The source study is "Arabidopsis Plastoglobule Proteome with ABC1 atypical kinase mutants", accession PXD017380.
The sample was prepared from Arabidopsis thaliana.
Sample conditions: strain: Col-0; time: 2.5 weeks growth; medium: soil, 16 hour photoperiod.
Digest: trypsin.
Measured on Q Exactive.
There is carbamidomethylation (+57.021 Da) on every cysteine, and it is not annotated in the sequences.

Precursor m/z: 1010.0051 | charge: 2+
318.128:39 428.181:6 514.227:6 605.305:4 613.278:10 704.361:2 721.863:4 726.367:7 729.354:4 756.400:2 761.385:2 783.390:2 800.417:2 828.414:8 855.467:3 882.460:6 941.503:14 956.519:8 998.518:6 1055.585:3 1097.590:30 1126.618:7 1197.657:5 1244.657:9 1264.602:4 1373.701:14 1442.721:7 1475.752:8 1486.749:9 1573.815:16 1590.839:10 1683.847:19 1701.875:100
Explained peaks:
- y3+ +PSD, 318.128
- b8+, 828.414
- b9+ +I, 941.503
- b10+ +G, 998.518
- b11+ +V, 1097.590
- b12+ +F, 1244.657
- b13+ +E, 1373.701
- b15+ +SL, 1573.815
- b16+ +Q, 1701.875
- y4-H2O+, 428.181
- b14-H2O+, 1442.721
- b14-H2O++, 721.863
- a8+, 800.417
Proposed peptide: SKPETGEVIGVFESLQPSD
Probability correct: 99%
Modified residues: none
Precursor mass error: +5.6 ppm
Explained intensity: 68%
Backbone bonds with an ion: 8 of 18
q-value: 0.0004
Measured neutral mass: 2017.996 Da
Specificity: one end was not made by the enzyme
Order not fixed by the main ion series: S1-V8, S14-L15, P17-D19